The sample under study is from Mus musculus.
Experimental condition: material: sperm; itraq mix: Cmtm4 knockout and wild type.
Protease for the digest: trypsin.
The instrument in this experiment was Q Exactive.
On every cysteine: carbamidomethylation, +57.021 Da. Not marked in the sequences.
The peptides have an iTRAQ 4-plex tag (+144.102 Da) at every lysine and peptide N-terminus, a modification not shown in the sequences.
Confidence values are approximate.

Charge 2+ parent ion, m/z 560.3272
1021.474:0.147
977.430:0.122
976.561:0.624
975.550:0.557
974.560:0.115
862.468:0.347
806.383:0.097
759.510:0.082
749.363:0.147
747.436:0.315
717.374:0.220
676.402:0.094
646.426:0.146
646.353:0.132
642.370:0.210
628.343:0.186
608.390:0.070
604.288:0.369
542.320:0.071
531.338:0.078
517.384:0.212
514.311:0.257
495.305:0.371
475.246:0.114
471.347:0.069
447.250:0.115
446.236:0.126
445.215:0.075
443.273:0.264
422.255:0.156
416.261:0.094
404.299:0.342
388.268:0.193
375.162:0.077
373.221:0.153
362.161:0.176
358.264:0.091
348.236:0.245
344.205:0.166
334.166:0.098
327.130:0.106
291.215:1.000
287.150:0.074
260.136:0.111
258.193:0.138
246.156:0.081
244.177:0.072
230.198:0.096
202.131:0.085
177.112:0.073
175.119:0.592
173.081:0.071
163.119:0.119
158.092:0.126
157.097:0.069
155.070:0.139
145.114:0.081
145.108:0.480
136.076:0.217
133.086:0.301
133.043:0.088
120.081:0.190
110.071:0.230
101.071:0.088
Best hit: LDATTVLSR (confident, 99%)
Modifications: only the fixed ones | Chemical formula: C45[13C]3H86N13[15N]O16 | Theoretical neutral mass: 1118.6417 Da | Precursor mass error: -1.7 ppm | Share of listed intensity explained: 23% | Protein: ATP synthase F(1) complex catalytic subunit beta, mitochondrial (Atp5f1b, P56480) | Location: 379-387
Fragment annotation:
| m/z | ion |
|---|---|
| 145.108 | tag ion |
| 158.092 | y1-NH3 |
| 175.119 | y1 |
| 230.198 | a1 |
| 258.193 | b1 |
| 373.221 | b2 |
| 416.261 | a3 |
| 628.343 | b5-H2O |
| 646.353 | b5 |
| 676.402 | y6 |
| 747.436 | y7 |
| 862.468 | y8 |